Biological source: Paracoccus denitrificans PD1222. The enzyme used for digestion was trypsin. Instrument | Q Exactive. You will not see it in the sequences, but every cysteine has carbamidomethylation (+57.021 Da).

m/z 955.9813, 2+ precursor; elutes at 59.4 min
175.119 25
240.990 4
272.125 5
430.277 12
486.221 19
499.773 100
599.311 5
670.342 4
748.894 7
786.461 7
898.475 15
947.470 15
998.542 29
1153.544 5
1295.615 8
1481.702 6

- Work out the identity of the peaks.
  y1 at 175.12, y4 at 430.28, y7 at 786.46, y9 at 998.54, y9++ at 499.77, y15++ at 748.89, y18++ at 898.48, b5 at 486.22, b6 at 599.31, b7 at 670.34, b15 at 1481.70, prec-NH3++ at 947.47, AEA internal at 272.13

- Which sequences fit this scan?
  #1 DVAEAIAAGDPDRAEAAIR (high, 99%)

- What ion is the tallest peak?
  The ion observed at m/z 499.773 is y9++. It represents the last 9 residues (PDRAEAAIR), charge 2+.